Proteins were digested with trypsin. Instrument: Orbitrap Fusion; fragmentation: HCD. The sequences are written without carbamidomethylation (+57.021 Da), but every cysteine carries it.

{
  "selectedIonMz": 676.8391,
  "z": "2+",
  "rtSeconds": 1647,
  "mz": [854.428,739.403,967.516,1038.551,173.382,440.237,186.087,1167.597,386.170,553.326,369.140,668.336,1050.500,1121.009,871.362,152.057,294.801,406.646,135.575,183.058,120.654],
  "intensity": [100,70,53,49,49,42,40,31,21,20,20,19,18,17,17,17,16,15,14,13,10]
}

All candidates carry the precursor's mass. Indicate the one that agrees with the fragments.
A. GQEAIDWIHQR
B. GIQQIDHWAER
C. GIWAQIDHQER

Candidate A, GQEAIDWIHQR.

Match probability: 99%
What each peak is: 440.237: y3+, 553.326: y4+, 739.403: y5+, 854.428: y6+, 967.516: y7+, 1038.551: y8+, 1167.597: y9+, 186.087: b2+, 386.170: b4+, 1050.500: b9+, 369.140: b4-NH3+, 668.336: parent-NH3++